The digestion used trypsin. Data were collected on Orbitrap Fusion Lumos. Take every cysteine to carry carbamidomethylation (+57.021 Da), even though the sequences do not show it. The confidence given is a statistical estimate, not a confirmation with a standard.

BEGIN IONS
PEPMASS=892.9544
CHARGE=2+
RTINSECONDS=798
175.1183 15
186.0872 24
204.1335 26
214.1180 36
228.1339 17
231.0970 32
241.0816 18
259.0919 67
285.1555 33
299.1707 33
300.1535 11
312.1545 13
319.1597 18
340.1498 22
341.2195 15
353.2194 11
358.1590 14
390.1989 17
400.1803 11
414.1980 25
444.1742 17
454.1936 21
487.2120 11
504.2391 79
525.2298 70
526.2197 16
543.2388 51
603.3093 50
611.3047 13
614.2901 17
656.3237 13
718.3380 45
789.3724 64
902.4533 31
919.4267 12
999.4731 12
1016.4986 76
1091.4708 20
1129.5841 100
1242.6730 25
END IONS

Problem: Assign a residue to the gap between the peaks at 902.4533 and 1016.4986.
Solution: Observed 114.0453, residue mass 114.0429, matched to asparagine (N).

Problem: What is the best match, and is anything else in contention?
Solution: {"EEVNAIINLADVNADGK": "99%"}

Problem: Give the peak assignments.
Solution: 204.1335 [y(2)] | 319.1597 [y(3)] | 390.1989 [y(4)] | 504.2391 [y(5)] | 603.3093 [y(6)] | 718.3380 [y(7)] | 789.3724 [y(8)] | 902.4533 [y(9)] | 1016.4986 [y(10)] | 1129.5841 [y(11)] | 1242.6730 [y(12)] | 259.0919 [b(2)] | 358.1590 [b(3)] | 543.2388 [b(5)] | 656.3237 [b(6)] | 487.2120 [y(5)-NH3] | 999.4731 [y(10)-NH3] | 241.0816 [b(2)-H2O] | 340.1498 [b(3)-H2O] | 454.1936 [b(4)-H2O] | 525.2298 [b(5)-H2O] | 526.2197 [b(5)-NH3] | 231.0970 [a(2)] | 186.0872 [internal NA] | 214.1180 [internal VN] | 228.1339 [internal IN] | 285.1555 [internal VNA] | 299.1707 [internal NAI] | 300.1535 [internal LAD] | 341.2195 [internal IIN] | 400.1803 [internal ADVN] | 414.1980 [internal EVNA]

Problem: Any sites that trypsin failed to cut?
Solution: No.

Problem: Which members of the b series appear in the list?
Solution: b2, b3, b5 and b6.

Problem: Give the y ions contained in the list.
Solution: y2, y3, y4, y5, y6, y7, y8, y9, y10, y11 and y12.